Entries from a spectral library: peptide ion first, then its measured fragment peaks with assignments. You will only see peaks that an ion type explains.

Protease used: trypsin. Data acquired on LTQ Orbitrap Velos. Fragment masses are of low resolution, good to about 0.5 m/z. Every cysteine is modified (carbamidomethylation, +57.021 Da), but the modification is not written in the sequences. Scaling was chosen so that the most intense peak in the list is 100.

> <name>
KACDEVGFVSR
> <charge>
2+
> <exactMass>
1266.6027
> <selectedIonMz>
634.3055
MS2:
361.24 6.5 <y3>
475.25 15.2 <b4>
476.23 6.3 <b4 isotope>
565.32 29.8 <y5>
566.43 9.4 <y5 isotope>
570.36 6.5 <y10++>
624.95 100.0 <p-H2O++>
664.35 14.8 <y6>
703.29 7.0 <b6>
793.40 24.9 <y7>
794.39 11.3 <y7 isotope>
908.40 11.3 <y8>
909.44 6.0 <y8 isotope>
1068.44 18.4 <y9>
1069.43 9.7 <y9 isotope>
1139.47 23.3 <y10>
1140.47 13.9 <y10 isotope>
Chance of being right: 0.99

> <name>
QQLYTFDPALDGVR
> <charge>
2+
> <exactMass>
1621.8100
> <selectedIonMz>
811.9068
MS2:
331.18 10.6 <y3>
353.18 14.1 <b3-NH3>
516.22 11.8 <b4-NH3>
617.28 14.5 <b5-NH3>
727.38 63.6 <y7>
728.44 33.5 <y7 isotope>
781.37 10.0 <b6>
803.01 100.0 <p-H2O++>
842.42 31.5 <y8>
843.40 12.0 <y8 isotope>
878.35 21.3 <b7-H2O>
896.48 10.0 <b7>
989.48 36.5 <y9>
990.44 13.4 <y9 isotope>
1090.50 40.0 <y10>
1091.49 18.0 <y10 isotope>
1253.53 12.9 <y11>
1254.54 8.5 <y11 isotope>
1366.58 7.2 <y12>
Chance of being right: 0.99

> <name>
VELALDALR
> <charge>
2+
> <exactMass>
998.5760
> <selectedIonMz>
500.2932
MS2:
175.07 5.8 <y1>
201.07 14.8 <a2>
229.07 39.5 <b2>
288.19 5.2 <y2>
342.19 21.8 <b3>
359.25 7.2 <y3>
385.24 5.5 <a4>
386.34 13.5 <y7++>
413.24 21.2 <b4>
474.27 32.7 <y4>
475.33 7.5 <y4 isotope>
491.04 23.8 <p-H2O++>
526.31 15.2 <b5>
527.30 4.1 <b5 isotope>
587.35 39.9 <y5>
588.36 9.6 <y5 isotope>
658.42 45.4 <y6>
659.39 12.6 <y6 isotope>
712.41 4.8 <b7>
771.45 100.0 <y7>
772.44 34.1 <y7 isotope>
825.44 4.0 <b8>
Chance of being right: 0.99